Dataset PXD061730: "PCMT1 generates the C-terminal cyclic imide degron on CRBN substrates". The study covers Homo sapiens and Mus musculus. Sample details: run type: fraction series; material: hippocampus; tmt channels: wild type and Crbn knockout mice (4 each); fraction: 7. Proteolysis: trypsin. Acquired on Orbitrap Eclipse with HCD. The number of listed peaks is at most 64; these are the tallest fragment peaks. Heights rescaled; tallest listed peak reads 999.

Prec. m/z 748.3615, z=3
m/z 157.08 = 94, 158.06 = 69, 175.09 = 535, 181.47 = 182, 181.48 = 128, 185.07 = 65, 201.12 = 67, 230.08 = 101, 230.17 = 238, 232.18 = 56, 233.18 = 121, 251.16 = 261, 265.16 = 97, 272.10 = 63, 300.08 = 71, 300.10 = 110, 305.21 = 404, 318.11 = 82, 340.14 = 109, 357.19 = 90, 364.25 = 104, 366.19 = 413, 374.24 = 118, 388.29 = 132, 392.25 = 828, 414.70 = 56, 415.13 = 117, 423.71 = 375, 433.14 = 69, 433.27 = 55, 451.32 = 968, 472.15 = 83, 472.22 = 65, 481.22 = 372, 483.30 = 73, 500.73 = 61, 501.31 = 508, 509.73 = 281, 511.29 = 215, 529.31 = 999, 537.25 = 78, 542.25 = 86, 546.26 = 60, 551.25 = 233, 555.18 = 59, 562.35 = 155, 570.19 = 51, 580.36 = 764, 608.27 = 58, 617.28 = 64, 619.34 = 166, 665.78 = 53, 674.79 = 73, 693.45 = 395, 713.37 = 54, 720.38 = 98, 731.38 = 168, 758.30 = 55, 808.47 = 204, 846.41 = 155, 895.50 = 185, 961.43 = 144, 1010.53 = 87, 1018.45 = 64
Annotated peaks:
  451.32 y1
  580.36 y2
  693.45 y3
  808.47 y4
  895.50 y5
  1010.53 y6
  392.25 b1
  529.31 b2
  265.16 b2(2+)
  731.38 b3
  366.19 b3(2+)
  846.41 b4
  423.71 b4(2+)
  961.43 b5
  481.22 b5(2+)
  1018.45 b6
  509.73 b6(2+)
  617.28 b8(2+)
  674.79 b9(2+)
  562.35 y2-H2O
  511.29 b2-H2O
  713.37 b3-H2O
  357.19 b3-H2O(2+)
  414.70 b4-H2O(2+)
  472.22 b5-H2O(2+)
  500.73 b6-H2O(2+)
  551.25 b7-H2O(2+)
  608.27 b8-H2O(2+)
  665.78 b9-H2O(2+)
  364.25 a1
  501.31 a2
  230.08 internal ND
  318.11 internal W(ox)D
  340.14 internal HW(ox)
  433.14 internal W(ox)DD
  570.19 internal HW(ox)DD
  305.21 tag ion
Possible peptides:
  (tmtpro)-SHW(ox)DDGTNDSDLEK(tmtpro) (90%)
Modified residues: a TMTpro tag on the N-terminus, oxidation on W3 and a TMTpro tag on K14
Molecular formula: C82[13C]14H145N21[15N]4O36
Precursor error: -0.4 ppm
Backbone bonds with an ion: 12 of 13
Species: Mus musculus